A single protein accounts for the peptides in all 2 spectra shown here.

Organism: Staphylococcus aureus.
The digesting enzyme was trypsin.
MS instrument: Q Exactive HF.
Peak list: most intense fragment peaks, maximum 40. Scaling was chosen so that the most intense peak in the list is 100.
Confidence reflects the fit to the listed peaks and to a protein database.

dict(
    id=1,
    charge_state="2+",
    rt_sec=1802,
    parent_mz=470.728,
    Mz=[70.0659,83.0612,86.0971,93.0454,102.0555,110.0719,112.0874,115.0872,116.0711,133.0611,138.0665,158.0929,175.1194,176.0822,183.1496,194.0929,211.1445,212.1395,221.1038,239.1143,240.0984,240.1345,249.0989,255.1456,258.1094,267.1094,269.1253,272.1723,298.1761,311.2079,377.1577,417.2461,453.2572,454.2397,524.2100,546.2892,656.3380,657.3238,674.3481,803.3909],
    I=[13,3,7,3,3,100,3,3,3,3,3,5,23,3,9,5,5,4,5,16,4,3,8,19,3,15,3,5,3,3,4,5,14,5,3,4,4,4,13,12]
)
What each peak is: 175.1194 (y1 +R); 417.2461 (y3 +LE); 546.2892 (y4 +E); 674.3481 (y5 +Q); 803.3909 (y6 +E); 267.1094 (b2 +HE); 524.2100 (b4 +QE); 158.0929 (y1-NH3); 656.3380 (y5-H2O); 657.3238 (y5-NH3); 249.0989 (b2-H2O); 377.1577 (b3-H2O); 239.1143 (a2); 240.0984 (internal EQ-H2O); 258.1094 (internal EQ); 86.0971 (Imm-L/I); 102.0555 (Imm-E); 110.0719 (Imm-H); 112.0874 (Imm-R-NH3)
Proposed peptides:
1) HEQELER [0.99]

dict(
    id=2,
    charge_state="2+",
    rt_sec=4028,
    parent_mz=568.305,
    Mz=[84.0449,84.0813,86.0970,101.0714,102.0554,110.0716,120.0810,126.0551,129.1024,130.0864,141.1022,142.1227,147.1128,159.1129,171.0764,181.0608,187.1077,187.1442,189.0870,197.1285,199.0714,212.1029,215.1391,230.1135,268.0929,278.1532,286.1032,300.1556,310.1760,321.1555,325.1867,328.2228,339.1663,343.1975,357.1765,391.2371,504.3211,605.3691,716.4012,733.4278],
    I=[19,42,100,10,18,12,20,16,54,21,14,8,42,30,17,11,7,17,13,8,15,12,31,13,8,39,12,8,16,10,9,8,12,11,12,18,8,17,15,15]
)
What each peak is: 147.1128 (y1 +K); 278.1532 (y2 +M); 391.2371 (y3 +I); 504.3211 (y4 +L); 605.3691 (y5 +T); 733.4278 (y6 +Q); 129.1024 (y1-H2O); 130.0864 (y1-NH3); 716.4012 (y6-NH3); 199.0714 (b2-H2O); 286.1032 (b3-H2O); 102.0554 (a1); 189.0870 (a2); 159.1129 (internal SV-CO); 187.1077 (internal SV); 187.1442 (internal TL-CO); 197.1285 (internal TL-H2O); 212.1029 (internal QT-H2O); 215.1391 (internal TL); 230.1135 (internal QT); 325.1867 (internal QTL-H2O); 328.2228 (internal TLI); 343.1975 (internal QTL); 84.0449 (Imm-E-H2O); 84.0813 (Imm-K-NH3); 86.0970 (Imm-L/I); 101.0714 (Imm-Q)
Proposed peptides:
1) ESSVQTLIMK [0.99]

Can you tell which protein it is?
Ribonuclease Y (rny, P67277).

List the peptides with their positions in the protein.
ESSVQTLIMK (129-138), HEQELER (139-145).

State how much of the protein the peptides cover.
The coverage comes to 17 of 519 residues, or 3%.